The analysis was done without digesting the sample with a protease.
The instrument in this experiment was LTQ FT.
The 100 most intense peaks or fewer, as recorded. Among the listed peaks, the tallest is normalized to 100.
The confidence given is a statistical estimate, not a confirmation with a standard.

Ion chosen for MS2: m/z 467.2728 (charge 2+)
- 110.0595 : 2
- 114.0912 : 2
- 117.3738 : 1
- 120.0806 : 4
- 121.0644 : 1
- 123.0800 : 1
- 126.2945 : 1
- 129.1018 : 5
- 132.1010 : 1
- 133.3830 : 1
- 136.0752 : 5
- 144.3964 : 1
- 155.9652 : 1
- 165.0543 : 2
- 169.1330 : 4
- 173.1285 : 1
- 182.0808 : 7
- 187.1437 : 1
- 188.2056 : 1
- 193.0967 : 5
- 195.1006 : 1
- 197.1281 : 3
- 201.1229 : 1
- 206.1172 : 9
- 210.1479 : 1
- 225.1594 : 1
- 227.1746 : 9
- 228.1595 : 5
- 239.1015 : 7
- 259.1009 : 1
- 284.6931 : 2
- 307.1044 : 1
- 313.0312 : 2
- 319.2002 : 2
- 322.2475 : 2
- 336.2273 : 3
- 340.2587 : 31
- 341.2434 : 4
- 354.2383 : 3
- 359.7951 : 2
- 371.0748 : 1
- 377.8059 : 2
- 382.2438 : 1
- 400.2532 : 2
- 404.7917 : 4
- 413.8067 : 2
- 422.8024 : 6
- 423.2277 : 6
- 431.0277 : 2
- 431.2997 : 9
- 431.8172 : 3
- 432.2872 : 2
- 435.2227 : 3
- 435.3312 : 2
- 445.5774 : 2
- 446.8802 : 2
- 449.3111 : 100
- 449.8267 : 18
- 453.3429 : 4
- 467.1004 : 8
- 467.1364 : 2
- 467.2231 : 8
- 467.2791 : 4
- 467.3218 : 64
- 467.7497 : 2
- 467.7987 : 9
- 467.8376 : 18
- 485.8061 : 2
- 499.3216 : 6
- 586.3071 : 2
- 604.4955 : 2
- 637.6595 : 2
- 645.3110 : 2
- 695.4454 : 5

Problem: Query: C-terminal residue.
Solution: Tyrosine, Y.

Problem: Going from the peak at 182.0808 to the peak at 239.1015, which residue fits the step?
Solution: The two peaks differ by 57.0207; this matches glycine (G), residue mass 57.0215.

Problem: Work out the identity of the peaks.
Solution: 136.0752 immonium Y, 182.0808 y1, 227.1746 b2, 239.1015 y2, 322.2475 b3-H2O, 340.2587 b3, 423.2277 y4, 695.4454 b7

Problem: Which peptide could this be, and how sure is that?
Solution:
1. LLINGIAGY, 0.90

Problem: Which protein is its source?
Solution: U3 small nucleolar RNA-associated protein 18 homolog (UTP18, Q9Y5J1), residues 356 to 364.

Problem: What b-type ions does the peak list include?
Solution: b2, b3 and b7.

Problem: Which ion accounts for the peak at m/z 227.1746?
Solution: You are looking at b2 at m/z 227.1746, which corresponds to the first 2 residues (LL), charge 1+.

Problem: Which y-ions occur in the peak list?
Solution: y1, y2 and y4.